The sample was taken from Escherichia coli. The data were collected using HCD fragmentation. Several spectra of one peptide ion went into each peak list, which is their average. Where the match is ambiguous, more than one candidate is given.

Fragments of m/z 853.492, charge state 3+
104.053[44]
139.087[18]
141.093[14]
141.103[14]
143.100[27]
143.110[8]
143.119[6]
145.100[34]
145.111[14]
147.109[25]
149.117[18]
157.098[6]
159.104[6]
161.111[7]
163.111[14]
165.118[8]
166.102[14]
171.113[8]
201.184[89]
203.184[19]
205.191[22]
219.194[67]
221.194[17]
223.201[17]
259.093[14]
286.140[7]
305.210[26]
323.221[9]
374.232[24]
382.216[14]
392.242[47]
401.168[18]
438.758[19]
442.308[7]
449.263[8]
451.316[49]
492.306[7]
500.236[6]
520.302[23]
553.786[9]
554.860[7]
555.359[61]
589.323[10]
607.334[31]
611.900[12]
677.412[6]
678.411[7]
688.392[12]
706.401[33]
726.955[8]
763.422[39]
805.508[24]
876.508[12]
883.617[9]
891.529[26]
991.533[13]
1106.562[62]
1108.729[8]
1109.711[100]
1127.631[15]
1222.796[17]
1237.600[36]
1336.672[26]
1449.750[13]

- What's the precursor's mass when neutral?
  Result 2557.454 Da; calc: (m/z − 1.00728) × 3.

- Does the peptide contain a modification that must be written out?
  Yes, namely an iTRAQ 8-plex tag on the N-terminus, an iTRAQ 8-plex tag on K15 and an iTRAQ 8-plex tag on K16.

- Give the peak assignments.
  104.053: immonium M | 143.119: int. GI-28 | 157.098: int. VG | 171.113: int. GI | 286.140: int. GID | 305.210: cleaved tag | 392.242: b1 | 401.168: int. GIDD | 442.308: y2^2+ | 449.263: b2 | 451.316: y1 | 492.306: a3 | 520.302: b3 | 555.359: y4^2+ | 589.323: b4-18 | 607.334: b4 | 611.900: y5^2+ | 678.411: a5 | 688.392: b5-18 | 706.401: b5 | 726.955: y7^2+ | 763.422: b6 | 876.508: b7 | 883.617: y2 | 991.533: b8 | 1106.562: b9 | 1109.711: y4 | 1222.796: y5 | 1237.600: b10 | 1336.672: b11 | 1449.750: b12

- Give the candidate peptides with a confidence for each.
    [+304.2054]-SGASVGIDDMVIPEK[+304.2054]K[+304.2054] 0.99

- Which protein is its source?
  DNA-directed RNA polymerase subunit beta' (rpoC, P0A8T7), residues 635 to 650.

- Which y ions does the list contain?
  y1, y2, y4, y5 and y7.